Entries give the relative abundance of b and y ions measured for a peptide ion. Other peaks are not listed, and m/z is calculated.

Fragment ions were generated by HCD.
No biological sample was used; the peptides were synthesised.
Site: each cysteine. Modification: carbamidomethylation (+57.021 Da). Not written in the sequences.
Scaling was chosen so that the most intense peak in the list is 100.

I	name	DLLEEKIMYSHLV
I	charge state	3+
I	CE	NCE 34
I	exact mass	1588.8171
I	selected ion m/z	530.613
• 118.086(22%) y1
• 228.134(2%) y4++
• 229.118(100%) b2
• 231.170(31%) y2
• 342.202(9%) b3
• 368.229(23%) y3
• 375.186(2%) y6++
• 455.261(24%) y4
• 471.245(3%) b4
• 495.776(15%) y8++
• 560.297(14%) y9++
• 618.325(29%) y5
• 624.818(25%) y10++
• 681.360(63%) y11++
• 728.383(3%) b6
• 737.902(2%) y12++
• 749.365(33%) y6
• 841.467(7%) b7
• 862.449(25%) y7
• 990.544(4%) y8
• 1119.587(6%) y9
//

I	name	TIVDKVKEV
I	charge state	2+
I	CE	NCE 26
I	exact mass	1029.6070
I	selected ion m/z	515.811
• 118.086(3%) y1
• 215.139(62%) b2
• 247.129(4%) y2
• 301.697(1%) y5++
• 314.207(6%) b3
• 359.211(1%) y6++
• 375.224(10%) y3
• 392.750(1%) b7++
• 408.745(31%) y7++
• 429.234(6%) b4
• 457.271(20%) b8++
• 465.287(9%) y8++
• 474.292(5%) y4
• 557.329(3%) b5
• 602.387(8%) y5
• 656.398(9%) b6
• 717.414(28%) y6
• 784.493(6%) b7
• 816.483(100%) y7
• 913.535(2%) b8
• 929.567(1%) y8
//

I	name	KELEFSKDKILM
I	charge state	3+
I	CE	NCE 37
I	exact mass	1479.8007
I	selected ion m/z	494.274
• 150.058(100%) y1
• 258.145(12%) b2
• 263.142(46%) y2
• 371.229(12%) b3
• 500.271(18%) b4
• 553.298(28%) b9++
• 609.840(9%) b10++
• 619.348(13%) y5
• 747.443(14%) y6
• 834.475(11%) y7
• 977.494(20%) b8
//